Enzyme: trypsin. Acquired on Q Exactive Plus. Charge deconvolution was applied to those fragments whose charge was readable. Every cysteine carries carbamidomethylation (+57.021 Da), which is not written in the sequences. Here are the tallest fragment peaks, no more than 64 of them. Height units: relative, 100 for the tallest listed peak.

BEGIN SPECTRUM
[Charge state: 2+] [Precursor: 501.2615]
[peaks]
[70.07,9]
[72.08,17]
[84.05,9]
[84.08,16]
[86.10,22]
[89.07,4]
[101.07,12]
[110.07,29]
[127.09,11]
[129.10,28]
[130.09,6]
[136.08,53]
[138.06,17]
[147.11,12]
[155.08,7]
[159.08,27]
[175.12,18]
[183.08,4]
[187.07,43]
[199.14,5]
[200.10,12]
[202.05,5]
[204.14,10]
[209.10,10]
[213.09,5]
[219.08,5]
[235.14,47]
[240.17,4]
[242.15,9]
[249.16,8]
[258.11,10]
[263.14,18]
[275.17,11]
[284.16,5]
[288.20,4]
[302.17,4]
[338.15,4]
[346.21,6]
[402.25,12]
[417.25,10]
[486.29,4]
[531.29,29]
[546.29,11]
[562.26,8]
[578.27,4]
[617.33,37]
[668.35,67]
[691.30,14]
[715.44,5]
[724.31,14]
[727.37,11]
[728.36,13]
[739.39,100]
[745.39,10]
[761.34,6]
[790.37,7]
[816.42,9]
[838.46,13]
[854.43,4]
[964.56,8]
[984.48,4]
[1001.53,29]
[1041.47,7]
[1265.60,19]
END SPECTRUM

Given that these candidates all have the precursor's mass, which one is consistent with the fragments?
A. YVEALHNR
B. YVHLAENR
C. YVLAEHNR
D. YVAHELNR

D, namely YVAHELNR.

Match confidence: 0.99
Ions assigned: 72.08 = V immonium; 84.05 = E-H2O immonium; 86.10 = L/I immonium; 110.07 = H immonium; 136.08 = Y immonium; 175.12 = y1; 209.10 = internal-AH; 235.14 = a2; 263.14 = b2; 338.15 = internal-AHE; 402.25 = y3; 531.29 = y4; 668.35 = y5; 739.39 = y6; 838.46 = y7; 1001.53 = precursor